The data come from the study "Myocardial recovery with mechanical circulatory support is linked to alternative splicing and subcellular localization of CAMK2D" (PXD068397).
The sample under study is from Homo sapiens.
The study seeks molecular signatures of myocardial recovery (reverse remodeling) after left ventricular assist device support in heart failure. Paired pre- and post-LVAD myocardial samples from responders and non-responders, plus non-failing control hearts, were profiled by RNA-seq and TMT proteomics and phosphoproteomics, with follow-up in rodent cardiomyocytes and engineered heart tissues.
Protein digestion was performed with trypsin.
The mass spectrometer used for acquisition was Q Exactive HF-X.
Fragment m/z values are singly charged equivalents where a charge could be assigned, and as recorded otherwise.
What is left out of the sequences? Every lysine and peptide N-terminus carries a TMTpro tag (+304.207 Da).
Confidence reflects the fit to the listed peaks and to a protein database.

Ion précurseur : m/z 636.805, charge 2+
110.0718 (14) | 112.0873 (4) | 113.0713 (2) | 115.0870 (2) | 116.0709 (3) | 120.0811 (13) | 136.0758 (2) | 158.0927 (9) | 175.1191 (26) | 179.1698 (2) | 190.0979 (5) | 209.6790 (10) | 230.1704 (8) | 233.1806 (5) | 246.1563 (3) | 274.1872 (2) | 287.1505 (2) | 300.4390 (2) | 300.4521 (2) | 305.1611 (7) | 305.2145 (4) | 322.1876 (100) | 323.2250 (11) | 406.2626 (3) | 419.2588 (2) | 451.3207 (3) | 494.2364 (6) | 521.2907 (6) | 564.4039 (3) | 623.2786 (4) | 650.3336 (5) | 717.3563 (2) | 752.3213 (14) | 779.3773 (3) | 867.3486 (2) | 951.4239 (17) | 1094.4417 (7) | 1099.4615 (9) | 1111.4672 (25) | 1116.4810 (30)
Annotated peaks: 175.1191 -> y1+, 322.1876 -> y2+, 494.2364 -> y4+, 623.2786 -> y5+, 752.3213 -> y6+, 867.3486 -> y7+, 406.2626 -> b1+, 521.2907 -> b2+, 650.3336 -> b3+, 779.3773 -> b4+, 951.4239 -> b6+, 158.0927 -> y1-NH3+, 305.1611 -> y2-NH3+, 112.0873 -> imm R-NH3, 120.0811 -> imm F, 305.2145 -> intact tag
Call: TDEEGDFR
Certainty: secure
Theoretical neutral mass: 1271.5955 Da
Cleavages seen: 6 of 7
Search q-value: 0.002
Organism: Homo sapiens
Stretches of unproven order: G5-D6